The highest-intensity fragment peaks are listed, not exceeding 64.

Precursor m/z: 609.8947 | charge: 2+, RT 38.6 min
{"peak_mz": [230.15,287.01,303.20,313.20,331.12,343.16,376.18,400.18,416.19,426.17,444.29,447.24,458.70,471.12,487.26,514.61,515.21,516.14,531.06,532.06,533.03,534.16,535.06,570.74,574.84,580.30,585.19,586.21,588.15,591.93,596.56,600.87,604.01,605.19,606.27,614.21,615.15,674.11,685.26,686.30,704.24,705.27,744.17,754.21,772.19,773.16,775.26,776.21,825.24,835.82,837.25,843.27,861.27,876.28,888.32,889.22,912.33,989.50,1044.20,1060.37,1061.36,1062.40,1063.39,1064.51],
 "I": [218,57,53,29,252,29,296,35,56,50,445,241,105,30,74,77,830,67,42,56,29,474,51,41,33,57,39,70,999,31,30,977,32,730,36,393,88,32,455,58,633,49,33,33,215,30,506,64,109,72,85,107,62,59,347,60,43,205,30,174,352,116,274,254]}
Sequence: [TMT6plex]-TLAVASAK[TMT6plex]
How sure: 99%
Other contenders: -
Calculated monoisotopic mass: 1217.7749 Da; Matched intensity: 66%; Bonds covered: 7 of 7; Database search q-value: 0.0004; From protein: Serine/threonine-protein kinase DCLK2 (Dclk2, Q6PGN3); Measured neutral mass: 1217.775 Da; Order not fixed by the main ion series: none
Assigned peaks: 376.18 = y1, 447.24 = y2, 534.16 = y3, 605.19 = y4, 704.24 = y5, 775.26 = y6, 888.32 = y7, 331.12 = b1, 444.29 = b2, 515.21 = b3, 614.21 = b4, 685.26 = b5, 772.19 = b6, 843.27 = b7, 426.17 = b2-H2O, 754.21 = b6-H2O, 825.24 = b7-H2O, 416.19 = a2, 487.26 = a3, 586.21 = a4, 600.87 = precursor-H2O++, 535.06 = y3 M+1, 606.27 = y4 M+1, 615.15 = b4 M+1, 705.27 = y5 M+1, 773.16 = b6 M+1, 776.21 = y6 M+1, 889.22 = y7 M+1

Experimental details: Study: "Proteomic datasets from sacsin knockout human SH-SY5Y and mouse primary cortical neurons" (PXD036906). Derived from Mus musculus. Peptides were produced with trypsin as the protease. Note that fragmentation was by CID. The fragment scans are low resolution (about ±0.5 m/z).